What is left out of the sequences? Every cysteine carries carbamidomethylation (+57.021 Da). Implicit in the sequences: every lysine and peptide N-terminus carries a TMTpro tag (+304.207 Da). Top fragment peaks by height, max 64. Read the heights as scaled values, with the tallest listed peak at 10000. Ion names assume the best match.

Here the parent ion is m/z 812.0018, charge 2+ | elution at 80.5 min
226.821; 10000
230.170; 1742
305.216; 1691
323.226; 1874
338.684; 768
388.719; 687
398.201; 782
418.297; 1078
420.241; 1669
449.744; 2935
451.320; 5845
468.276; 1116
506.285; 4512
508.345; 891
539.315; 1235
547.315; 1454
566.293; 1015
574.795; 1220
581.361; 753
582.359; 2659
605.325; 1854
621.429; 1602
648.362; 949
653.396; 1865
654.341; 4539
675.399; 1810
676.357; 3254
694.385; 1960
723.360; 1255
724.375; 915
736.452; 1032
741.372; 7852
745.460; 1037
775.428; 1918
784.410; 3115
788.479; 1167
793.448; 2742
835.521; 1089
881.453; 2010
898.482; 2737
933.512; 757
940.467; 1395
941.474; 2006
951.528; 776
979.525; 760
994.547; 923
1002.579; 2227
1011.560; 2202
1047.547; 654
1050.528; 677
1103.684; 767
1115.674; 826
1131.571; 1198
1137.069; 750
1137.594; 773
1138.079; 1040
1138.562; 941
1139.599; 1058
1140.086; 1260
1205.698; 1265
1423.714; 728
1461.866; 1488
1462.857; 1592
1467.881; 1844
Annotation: 451.320 (y1 +K); 508.345 (y2 +G); 621.429 (y3 +L); 736.452 (y4 +D); 835.521 (y5 +V); 1205.698 (y9); 418.297 (b1 +L); 675.399 (b4 +GAE); 788.479 (b5 +I); 1002.579 (b7 +VD); 1115.674 (b8 +L); 305.216 (cleaved tag)
Assignment: LGAEIVDLGK [0.99]
Chemical formula: C61[13C]14H129N13[15N]4O21
Mass error: -0.6 ppm
Observed mass: 1621.989 Da
Order not fixed by the main ion series: G2-E4
Probably co-isolated: NQFVWTIDDIPAGVENRR [z=3] - 547.315 (b2); 694.385 (b3); 793.448 (b4); 898.482 (y8); 979.525 (b5); 1423.714 (b9)

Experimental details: Enzyme: trypsin. The experiment used Orbitrap Fusion Lumos as its mass spectrometer.